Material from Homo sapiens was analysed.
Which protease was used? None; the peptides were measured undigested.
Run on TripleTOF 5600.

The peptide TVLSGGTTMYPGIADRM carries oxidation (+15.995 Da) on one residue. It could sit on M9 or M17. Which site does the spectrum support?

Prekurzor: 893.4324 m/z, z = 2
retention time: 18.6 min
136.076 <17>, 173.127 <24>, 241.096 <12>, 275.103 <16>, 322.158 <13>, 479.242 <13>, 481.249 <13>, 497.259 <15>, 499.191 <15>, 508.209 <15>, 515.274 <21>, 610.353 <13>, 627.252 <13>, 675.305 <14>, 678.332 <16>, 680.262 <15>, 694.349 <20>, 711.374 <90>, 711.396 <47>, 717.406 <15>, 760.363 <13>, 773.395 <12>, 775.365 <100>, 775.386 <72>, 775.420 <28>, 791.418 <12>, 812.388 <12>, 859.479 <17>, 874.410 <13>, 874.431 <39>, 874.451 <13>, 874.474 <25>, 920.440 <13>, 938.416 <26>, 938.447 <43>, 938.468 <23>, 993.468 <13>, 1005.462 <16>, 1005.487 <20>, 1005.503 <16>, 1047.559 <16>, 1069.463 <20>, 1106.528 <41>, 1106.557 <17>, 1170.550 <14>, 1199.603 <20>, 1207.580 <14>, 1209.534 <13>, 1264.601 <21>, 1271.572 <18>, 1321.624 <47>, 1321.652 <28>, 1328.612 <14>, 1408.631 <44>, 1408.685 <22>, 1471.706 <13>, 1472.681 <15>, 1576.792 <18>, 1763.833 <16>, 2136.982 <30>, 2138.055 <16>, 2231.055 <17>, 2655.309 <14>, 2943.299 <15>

Site: M17. Peptide: TVLSGGTTMYPGIADRM(+15.99). Take y6 at 678.332, y7 at 775.386 and y8 at 938.447: this evidence fits M17 and not M9.

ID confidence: 0.99
Fragment assignments:
136.076  imm. Y
173.127  a2
322.158  y2
497.259  b6-H2O
508.209  y4
515.274  b6
678.332  y6
711.396  y7-CH4SO
717.406  b8
775.386  y7
874.451  y8-CH4SO
920.440  y8-H2O
938.447  y8
993.468  b10-H2O
1005.487  y9-CH4SO
1069.463  y9
1106.528  y10-CH4SO
1170.550  y10
1207.580  y11-CH4SO
1264.601  y12-CH4SO
1271.572  y11
1321.624  y13-CH4SO
1328.612  y12
1408.685  y14-CH4SO
1472.681  y14